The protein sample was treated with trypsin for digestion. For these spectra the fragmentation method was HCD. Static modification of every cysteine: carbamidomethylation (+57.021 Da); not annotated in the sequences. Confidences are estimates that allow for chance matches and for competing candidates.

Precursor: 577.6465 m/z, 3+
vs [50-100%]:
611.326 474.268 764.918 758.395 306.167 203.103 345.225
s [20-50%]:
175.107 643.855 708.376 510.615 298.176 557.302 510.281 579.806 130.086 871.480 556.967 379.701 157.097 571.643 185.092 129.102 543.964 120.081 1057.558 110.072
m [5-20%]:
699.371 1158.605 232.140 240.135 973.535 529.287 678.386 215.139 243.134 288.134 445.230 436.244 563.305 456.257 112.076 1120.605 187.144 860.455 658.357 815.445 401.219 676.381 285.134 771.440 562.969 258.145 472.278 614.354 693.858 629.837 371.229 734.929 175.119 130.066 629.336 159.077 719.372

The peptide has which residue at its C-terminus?
Arginine, symbol R.

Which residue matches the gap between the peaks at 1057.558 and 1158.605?
The residue mass of threonine (T) is 101.048, which matches the gap of 101.047.

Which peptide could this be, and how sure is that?
TTLEKTWLFHEIGR - firm

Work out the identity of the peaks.
110.072 is Imm-H, 120.081 is Imm-F, 175.107 is a2, 175.119 is y1, 185.092 is b2-H2O, 187.144 is internal-TL-CO, 203.103 is b2, 215.139 is internal-TL, 232.140 is y2, 240.135 is internal-EK-H2O, 243.134 is internal-LE, 258.145 is internal-EK, 285.134 is internal-FH, 288.134 is internal-TW, 298.176 is b3-H2O, 306.167 is y5^2, 345.225 is y3, 371.229 is internal-LEK, 379.701 is y6^2, 401.219 is internal-TWL, 436.244 is y7^2, 445.230 is b4, 456.257 is y4-H2O, 472.278 is internal-TLEK, 474.268 is y4, 510.281 is y12^3, 510.615 is y12^3+i, 529.287 is y8^2, 543.964 is y13^3, 571.643 is p-H2O^3, 579.806 is y9^2, 611.326 is y5, 629.336 is b10^2, 629.837 is b10^2+i, 643.855 is y10^2, 693.858 is b11^2, 699.371 is y11-H2O^2, 708.376 is y11^2, 758.395 is y6, 764.918 is y12^2, 815.445 is y13^2, 860.455 is b7, 871.480 is y7, 973.535 is b8, 1057.558 is y8, 1120.605 is b9, 1158.605 is y9